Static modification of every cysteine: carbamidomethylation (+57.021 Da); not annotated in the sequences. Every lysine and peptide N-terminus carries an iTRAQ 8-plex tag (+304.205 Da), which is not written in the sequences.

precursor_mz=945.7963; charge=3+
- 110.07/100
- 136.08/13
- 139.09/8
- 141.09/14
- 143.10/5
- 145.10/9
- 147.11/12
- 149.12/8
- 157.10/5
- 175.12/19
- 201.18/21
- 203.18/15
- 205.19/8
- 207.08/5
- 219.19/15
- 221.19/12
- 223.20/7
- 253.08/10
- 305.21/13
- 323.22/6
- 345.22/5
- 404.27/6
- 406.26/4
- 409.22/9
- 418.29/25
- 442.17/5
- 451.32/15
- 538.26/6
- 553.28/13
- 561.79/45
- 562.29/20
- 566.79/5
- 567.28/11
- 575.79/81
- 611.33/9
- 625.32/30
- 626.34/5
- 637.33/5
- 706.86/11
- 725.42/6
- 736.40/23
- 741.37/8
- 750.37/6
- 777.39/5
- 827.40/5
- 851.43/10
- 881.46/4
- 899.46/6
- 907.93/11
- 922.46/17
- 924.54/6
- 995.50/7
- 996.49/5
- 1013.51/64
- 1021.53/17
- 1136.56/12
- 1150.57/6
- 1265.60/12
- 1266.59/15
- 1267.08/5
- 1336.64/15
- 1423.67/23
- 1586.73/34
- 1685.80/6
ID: LGSYSSNHVYSAEDVADVVEYAR - confident, 99%
Modified residues: only the fixed ones
Matched intensity: 65%
Bonds covered: 18 of 22
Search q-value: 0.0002
Precursor neutral mass: 2834.367 Da
Stretches of unproven order: G2-Y4, Y21-A22
Fragment ions: 175.12 (y1) | 409.22 (y3) | 538.26 (y4) | 637.33 (y5) | 736.40 (y6) | 851.43 (y7) | 922.46 (y8) | 1021.53 (y9) | 1136.56 (y10) | 1265.60 (y11) | 1336.64 (y12) | 1423.67 (y13) | 1586.73 (y14) | 1685.80 (y15) | 418.29 (b1) | 725.42 (b4) | 899.46 (b6) | 1013.51 (b7) | 1150.57 (b8) | 575.79 (b8(2+)) | 625.32 (b9(2+)) | 706.86 (b10(2+)) | 750.37 (b11(2+)) | 907.93 (b14(2+)) | 881.46 (b6-H2O) | 995.50 (b7-H2O) | 996.49 (b7-NH3) | 566.79 (b8-H2O(2+)) | 567.28 (b8-NH3(2+)) | 741.37 (b11-H2O(2+)) | 777.39 (b12-NH3(2+)) | 110.07 (imm H) | 136.08 (imm Y)

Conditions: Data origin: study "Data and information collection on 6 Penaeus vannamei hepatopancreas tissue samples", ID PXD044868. The sample under study is from Penaeus vannamei. Experimental condition: material: hepatopancreas; treatment: white spot syndrome virus infection; time: 12 h post infection. The proteins underwent trypsin digestion. The instrument in this experiment was Q Exactive HF.